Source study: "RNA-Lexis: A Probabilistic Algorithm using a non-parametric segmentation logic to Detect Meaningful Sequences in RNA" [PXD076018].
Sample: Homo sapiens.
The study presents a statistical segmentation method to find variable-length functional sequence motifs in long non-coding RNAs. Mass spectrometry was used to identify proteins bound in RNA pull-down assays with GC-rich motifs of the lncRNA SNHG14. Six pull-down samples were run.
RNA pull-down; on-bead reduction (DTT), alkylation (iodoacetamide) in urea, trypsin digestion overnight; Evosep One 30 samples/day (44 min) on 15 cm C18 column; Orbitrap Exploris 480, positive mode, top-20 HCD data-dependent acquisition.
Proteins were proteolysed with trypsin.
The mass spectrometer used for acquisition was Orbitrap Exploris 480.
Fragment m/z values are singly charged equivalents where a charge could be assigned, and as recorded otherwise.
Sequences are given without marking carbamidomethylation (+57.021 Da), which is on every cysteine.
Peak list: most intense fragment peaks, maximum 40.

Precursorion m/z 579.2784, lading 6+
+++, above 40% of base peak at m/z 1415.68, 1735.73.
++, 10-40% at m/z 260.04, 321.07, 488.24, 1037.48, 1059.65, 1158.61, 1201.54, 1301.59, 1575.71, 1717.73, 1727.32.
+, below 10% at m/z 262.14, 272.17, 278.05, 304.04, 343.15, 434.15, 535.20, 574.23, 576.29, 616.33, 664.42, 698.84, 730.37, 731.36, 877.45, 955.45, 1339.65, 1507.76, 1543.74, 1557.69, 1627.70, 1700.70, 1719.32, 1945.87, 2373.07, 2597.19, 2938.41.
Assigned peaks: y2 (272.17) | prec-H2O^6 (576.29) | y12^2 (698.84) | y6 (731.36) | b16-H2O^2 (955.45) | y11 (1339.65) | b13-H2O (1507.76) | y13 (1543.74) | y16 (1945.87) | y20 (2373.07)
Putative peptide: EEFKPNKPKPCGLCNQFGHEVKDCEGLPR
Match confidence: highly likely
Alternatives: n/a
Theoretical neutral mass: 3469.6329 Da | Precursor mass error: -1.8 ppm | Bond coverage: 7 of 28 | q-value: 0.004 | Organism: Homo sapiens